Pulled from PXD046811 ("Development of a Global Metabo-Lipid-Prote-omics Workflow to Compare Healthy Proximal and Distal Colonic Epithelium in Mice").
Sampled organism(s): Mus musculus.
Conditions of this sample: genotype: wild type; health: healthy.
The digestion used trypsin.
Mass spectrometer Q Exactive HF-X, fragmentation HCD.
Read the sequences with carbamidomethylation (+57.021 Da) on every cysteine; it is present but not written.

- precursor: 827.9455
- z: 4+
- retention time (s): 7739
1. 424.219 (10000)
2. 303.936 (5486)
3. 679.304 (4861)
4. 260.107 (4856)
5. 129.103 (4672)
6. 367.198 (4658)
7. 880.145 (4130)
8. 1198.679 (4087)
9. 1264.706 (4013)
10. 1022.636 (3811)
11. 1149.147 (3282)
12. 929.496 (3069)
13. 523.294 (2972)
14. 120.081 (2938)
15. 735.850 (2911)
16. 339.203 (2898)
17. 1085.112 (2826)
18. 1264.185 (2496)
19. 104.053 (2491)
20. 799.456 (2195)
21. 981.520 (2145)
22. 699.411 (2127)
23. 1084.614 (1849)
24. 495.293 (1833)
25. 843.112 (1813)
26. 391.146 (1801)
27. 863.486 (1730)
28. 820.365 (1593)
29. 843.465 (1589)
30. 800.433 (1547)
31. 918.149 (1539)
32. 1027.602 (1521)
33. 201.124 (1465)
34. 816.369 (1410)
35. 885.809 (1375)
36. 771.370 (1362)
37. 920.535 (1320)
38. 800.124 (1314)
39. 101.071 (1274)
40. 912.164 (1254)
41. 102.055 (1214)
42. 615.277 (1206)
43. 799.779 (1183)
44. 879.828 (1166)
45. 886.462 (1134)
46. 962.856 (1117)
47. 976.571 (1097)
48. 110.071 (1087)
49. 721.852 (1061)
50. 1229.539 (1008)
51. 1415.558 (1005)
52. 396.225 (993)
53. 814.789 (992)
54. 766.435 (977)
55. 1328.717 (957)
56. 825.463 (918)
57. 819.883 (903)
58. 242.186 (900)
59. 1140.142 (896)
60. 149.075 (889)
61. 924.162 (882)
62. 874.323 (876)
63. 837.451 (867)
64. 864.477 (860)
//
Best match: (pyro)-QAALGVMQMVEDTLIEHAHTKPLLPSQLVR, fairly confident
Mods: cyclisation to pyroglutamate on the N-terminus
Chemical formula: C146H242N40O43S2
Calculated mass: 3307.7421 Da
Matched intensity: 53%
Cleavages seen: 12 of 29
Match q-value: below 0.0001
Protein: Insulin-degrading enzyme (Ide, Q9JHR7)
Residues: 736-765
Taxon: Mus musculus
Annotation: b5 at 424.22, int. MQ at 260.11, b4 at 367.20, y21(2+) at 1198.68, y9 at 1022.64, y20(2+) at 1149.15, y24(3+) at 929.50, b6 at 523.29, a4 at 339.20, y19(2+) 13C at 1085.11, y22(2+) at 1264.19, M immonium at 104.05, y21(3+) at 799.46, y26(3+) at 981.52, y6 at 699.41, y19(2+) at 1084.61, a6 at 495.29, y22(3+) at 843.11, int. MQM at 391.15, y15(2+) at 863.49, y23(3+) at 885.81, Q immonium at 101.07, E immonium at 102.06, y17(2+) at 976.57, H immonium at 110.07, a5 at 396.23, y20(3+) at 766.44, y20-H2O(2+) at 1140.14